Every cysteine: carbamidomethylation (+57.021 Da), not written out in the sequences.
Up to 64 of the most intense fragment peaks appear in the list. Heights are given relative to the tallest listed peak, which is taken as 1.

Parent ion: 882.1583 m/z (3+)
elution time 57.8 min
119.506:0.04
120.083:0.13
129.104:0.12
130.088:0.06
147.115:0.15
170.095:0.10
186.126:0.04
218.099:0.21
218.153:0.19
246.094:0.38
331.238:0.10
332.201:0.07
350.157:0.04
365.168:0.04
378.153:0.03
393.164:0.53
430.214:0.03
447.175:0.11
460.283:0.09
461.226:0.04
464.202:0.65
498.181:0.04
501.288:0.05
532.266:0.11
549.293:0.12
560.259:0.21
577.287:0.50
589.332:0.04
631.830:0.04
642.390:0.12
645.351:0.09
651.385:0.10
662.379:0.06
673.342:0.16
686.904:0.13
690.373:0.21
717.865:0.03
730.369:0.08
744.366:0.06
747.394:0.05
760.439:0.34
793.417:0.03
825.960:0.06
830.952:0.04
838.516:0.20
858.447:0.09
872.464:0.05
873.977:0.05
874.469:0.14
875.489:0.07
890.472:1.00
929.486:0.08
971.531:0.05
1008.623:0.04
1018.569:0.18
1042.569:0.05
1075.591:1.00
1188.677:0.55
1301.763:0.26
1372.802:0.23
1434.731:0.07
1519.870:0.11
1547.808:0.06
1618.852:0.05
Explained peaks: y(1) (147.115); y(6) (642.390); y(8) (838.516); y(10) (1008.623); y(1)-NH3 (130.088); y(12)-NH3++ (589.332); b(12)-H2O++ (631.830)
Rank 1: VLSDLGHTDQITIGDAGLPVPEGVLK
Confidence: low
Precursor neutral mass: 2643.453 Da

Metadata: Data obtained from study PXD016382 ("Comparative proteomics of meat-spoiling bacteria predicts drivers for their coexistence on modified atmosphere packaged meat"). The proteins were cleaved with trypsin. Instrument: Q Exactive HF-X; fragmentation: HCD.